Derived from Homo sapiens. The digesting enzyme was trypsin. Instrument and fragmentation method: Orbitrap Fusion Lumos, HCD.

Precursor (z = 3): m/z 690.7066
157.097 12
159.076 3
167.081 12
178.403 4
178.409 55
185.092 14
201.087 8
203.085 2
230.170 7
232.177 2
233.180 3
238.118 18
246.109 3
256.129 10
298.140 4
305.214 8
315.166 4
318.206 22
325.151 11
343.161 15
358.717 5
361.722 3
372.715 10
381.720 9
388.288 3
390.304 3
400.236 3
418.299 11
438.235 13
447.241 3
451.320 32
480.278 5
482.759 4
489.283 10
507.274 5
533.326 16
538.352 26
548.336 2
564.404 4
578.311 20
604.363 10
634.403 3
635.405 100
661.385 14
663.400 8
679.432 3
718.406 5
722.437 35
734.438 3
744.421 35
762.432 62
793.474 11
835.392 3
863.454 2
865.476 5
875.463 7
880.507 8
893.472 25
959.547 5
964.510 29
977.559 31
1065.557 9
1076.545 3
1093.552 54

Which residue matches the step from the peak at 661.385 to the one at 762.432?
The gap amounts to 101.047; the matching residue is threonine (T) at residue mass 101.048.

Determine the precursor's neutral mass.
Computed: 2069.098 Da. Method: (m/z − 1.00728) × 3.

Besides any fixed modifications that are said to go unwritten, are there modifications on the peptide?
Yes: a TMTpro tag on the N-terminus and a TMTpro tag on K15.

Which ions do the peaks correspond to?
* 157.097 = internal PS-CO
* 159.076 = internal GT
* 167.081 = internal PS-H2O
* 185.092 = internal PS
* 201.087 = internal AE
* 203.085 = internal MA
* 238.118 = internal PSA-H2O
* 246.109 = internal SAS
* 256.129 = internal PSA
* 298.140 = internal AEP
* 305.214 = whole tag
* 318.206 = y(3) 2+
* 343.161 = internal PSAS
* 361.722 = y(4) 2+
* 390.304 = a(1)
* 418.299 = b(1)
* 451.320 = y(1)
* 480.278 = y(7)-H2O 2+
* 489.283 = y(7) 2+
* 533.326 = b(2)
* 538.352 = y(2)
* 604.363 = b(3)
* 635.405 = y(3)
* 661.385 = b(4)
* 722.437 = y(4)
* 734.438 = a(5)
* 744.421 = b(5)-H2O
* 762.432 = b(5)
* 793.474 = y(5)
* 865.476 = a(6)
* 875.463 = b(6)-H2O
* 880.507 = y(6)
* 893.472 = b(6)
* 959.547 = y(7)-H2O
* 964.510 = b(7)
* 977.559 = y(7)
* 1065.557 = a(8)
* 1093.552 = b(8)

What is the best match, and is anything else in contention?
[TMTpro]-IDAGTMAEPSASPSK[TMTpro]
Est. probability: 99%

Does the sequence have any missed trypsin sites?
No site was missed.

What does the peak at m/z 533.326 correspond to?
m/z: 533.326 | Ion: b(2) | Description: the first 2 residues (ID), charge 1+

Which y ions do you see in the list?
y1, y2, y3, y4, y5, y6 and y7.